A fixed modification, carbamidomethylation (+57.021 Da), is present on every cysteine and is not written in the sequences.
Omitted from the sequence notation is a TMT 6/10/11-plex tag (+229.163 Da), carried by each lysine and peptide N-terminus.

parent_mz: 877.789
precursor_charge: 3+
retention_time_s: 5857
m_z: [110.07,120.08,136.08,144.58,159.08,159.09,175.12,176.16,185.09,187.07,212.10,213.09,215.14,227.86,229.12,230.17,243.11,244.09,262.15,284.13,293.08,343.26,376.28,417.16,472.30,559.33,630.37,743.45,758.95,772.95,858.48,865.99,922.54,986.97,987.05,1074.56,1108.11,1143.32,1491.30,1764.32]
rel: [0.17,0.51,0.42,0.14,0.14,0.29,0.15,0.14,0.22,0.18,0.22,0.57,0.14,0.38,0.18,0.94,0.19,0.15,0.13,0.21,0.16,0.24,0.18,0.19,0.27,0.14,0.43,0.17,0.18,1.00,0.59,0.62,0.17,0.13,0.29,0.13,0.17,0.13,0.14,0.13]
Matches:
1. LESAIDESIKWLEQNPDAD, 0.99
Molecular formula: C110[13C]8H185N25[15N]2O40; Monoisotopic mass: 2630.3481 Da; Intensity explained: 69%; Cleavages seen: 12 of 18; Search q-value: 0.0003; From protein: Endoplasmic reticulum chaperone BiP (Hsc70-3, P29844); Location: 594-612; Taxon: Drosophila melanogaster; Precursor neutral mass: 2630.345 Da; Specificity: one end was not made by the enzyme; Order not fixed by the main ion series: E7-S8, I9-K10, Q14-N15, P16-D19
Annotation: {"772.95": "b10²⁺", "230.17": "whole tag", "865.99": "b11²⁺", "858.48": "b6", "213.09": "int. PD", "630.37": "b4", "987.05": "b13²⁺", "159.09": "imm. W", "472.30": "b2", "343.26": "b1", "212.10": "int. NP", "185.09": "int. PD-CO", "284.13": "int. PDA", "417.16": "y4", "243.11": "int. QN", "229.12": "int. ID", "187.07": "y2-H2O", "922.54": "b12²⁺", "743.45": "b5", "1108.11": "b15²⁺", "159.08": "int. SA", "559.33": "b3", "1074.56": "b8"}

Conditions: The specimen is from Drosophila melanogaster. Experimental condition: extract: iPOND streptavidin pull-down of EdU-labelled nascent chromatin; multiplexed conditions: EdU pulse and thymidine chase replicates. Cleaved with trypsin. For these spectra the fragmentation method was HCD.